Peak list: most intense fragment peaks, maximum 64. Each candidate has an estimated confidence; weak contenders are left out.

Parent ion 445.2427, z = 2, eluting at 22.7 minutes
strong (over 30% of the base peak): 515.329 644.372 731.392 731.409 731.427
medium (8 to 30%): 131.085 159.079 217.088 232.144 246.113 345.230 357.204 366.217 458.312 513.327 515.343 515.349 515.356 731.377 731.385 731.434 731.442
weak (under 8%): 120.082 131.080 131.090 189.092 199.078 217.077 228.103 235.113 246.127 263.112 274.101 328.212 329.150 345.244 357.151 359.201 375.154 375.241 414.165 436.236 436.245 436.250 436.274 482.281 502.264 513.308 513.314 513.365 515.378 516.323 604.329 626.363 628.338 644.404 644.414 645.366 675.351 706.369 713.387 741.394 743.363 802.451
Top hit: SASEGLLGR
Estimated confidence: very strong, 99%
Alternatives: none found
PTMs: none
Chemical formula: C36H64N12O14
Theoretical neutral mass: 888.4665 Da
Error: +4.9 ppm
Matched intensity: 52%
Bond coverage: 7 of 8
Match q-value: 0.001
Order not shown by the fragments: G8-R9
Labelled peaks: y7 at 731.409, y5 at 515.329, y6 at 644.372, b2 at 159.079, y3 at 345.230, y4 at 458.312, y2 at 232.144, y7++ at 366.217, int SE at 217.088, y7-H2O++ at 357.204, b3 at 246.113, b5-H2O at 414.165, int SE-CO at 189.092, b3-H2O at 228.103, b4-H2O at 357.151, y6-H2O at 626.363, y7-H2O at 713.387, a2 at 131.080, int SE-H2O at 199.078, y3-NH3 at 328.212, int SEG at 274.101, precursor-H2O++ at 436.236, b4 at 375.154, y8 at 802.451, y6 M+1 at 645.366

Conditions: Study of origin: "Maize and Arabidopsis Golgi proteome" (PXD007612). Species listed for the study: Arabidopsis thaliana and Zea mays. Protease for the digest: trypsin. MS used: TripleTOF 5600.